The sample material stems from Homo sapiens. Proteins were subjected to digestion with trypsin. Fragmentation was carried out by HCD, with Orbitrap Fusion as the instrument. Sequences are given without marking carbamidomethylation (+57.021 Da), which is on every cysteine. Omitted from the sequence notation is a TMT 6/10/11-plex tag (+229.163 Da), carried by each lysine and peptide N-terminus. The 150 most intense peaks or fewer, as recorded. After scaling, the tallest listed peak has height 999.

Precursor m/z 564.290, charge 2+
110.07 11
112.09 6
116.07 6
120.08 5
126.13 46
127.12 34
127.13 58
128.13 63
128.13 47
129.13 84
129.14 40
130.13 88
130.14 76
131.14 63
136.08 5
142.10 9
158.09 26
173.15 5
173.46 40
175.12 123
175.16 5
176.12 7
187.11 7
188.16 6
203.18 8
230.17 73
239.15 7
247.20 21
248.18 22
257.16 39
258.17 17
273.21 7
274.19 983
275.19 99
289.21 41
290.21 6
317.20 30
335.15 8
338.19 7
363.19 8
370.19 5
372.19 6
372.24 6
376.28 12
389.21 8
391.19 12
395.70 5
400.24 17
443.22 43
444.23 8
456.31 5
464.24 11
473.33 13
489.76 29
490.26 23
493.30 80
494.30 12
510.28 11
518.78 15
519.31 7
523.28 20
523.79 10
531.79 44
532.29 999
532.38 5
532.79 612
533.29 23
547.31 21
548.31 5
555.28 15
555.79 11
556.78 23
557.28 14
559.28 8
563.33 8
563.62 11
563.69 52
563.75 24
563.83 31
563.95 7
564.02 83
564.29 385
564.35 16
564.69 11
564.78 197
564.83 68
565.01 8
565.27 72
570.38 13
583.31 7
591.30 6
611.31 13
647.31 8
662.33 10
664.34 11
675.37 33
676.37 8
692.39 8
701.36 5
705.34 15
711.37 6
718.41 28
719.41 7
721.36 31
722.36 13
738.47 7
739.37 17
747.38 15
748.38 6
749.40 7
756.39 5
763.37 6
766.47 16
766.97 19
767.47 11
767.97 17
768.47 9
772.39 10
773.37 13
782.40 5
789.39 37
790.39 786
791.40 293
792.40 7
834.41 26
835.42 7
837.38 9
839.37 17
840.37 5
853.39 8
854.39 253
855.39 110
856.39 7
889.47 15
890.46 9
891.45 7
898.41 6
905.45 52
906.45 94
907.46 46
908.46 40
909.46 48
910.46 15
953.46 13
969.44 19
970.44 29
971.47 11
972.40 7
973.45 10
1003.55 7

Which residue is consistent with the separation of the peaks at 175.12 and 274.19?
Difference 99.07, in line with valine (V) (residue mass 99.07).

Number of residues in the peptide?
7 residues.

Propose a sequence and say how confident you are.
#1 SM(+15.99)FQDVR 99%

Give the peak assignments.
parent-64^2	532.29
y2	274.19
b5-64	790.39
parent-64^2 iso1	532.79
parent^2	564.29
b5-64 iso1	791.40
b5	854.39
y1	175.12
b5 iso1	855.39
y2 iso1	275.19
reporter ion	130.13
reporter ion	129.13
reporter ion	130.14
intact tag	230.17
reporter ion	131.14
reporter ion	128.13
reporter ion	127.13
reporter ion	128.13
reporter ion	126.13
a1	289.21
reporter ion	129.14
y2-17	257.16
reporter ion	127.12
b4-64	675.37
b1	317.20
y1-17	158.09
parent-64^2 iso2	533.29
b3-64	547.31
b4	739.37
b2-64	400.24
y6-64	747.38
parent-18^2	555.28
b3	611.31
b6	953.46
y5	664.34
b2	464.24
parent-18^2 iso1	555.79
y5-17	647.31
b4-64 iso1	676.37
y3	389.21
b5-64 iso2	792.40
y1 iso1	176.12
b5 iso2	856.39
a3	583.31
a4	711.37
a1 iso1	290.21
y3-17	372.19
imm(R-17)	112.09
y6-64 iso1	748.38
b3-64 iso1	548.31
imm(F)	120.08